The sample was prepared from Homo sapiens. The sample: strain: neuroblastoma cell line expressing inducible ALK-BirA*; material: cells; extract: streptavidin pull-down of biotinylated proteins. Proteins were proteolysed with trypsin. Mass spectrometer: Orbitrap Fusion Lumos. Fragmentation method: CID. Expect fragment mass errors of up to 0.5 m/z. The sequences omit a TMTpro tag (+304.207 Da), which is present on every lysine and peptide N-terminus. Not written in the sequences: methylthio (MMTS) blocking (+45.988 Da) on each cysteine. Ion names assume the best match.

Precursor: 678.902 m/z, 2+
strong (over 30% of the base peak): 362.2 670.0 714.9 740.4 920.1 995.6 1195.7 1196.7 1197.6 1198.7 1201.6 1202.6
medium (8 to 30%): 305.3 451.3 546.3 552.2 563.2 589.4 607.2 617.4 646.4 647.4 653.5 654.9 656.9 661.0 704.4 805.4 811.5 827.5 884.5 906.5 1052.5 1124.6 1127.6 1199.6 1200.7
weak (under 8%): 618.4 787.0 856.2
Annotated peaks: 451.3: y1, 552.2: y2, 653.5: y3, 740.4: y4, 811.5: y5, 995.6: y7, 362.2: b1, 546.3: b3, 617.4: b4, 704.4: b5, 805.4: b6, 906.5: b7, 670.0: precursor-H2O++, 618.4: b4 13C
Candidate: GPSASTTK
How sure: near certain
PTMs: only the fixed ones; Molecular formula: C46[13C]14H103N11[15N]4O19; Calculated monoisotopic mass: 1355.7906 Da; Matched intensity: 30%; Backbone bonds with an ion: 6 of 7; Protein's organism: Homo sapiens; Neutral mass: 1355.789 Da; Order not shown by the fragments: P2-S3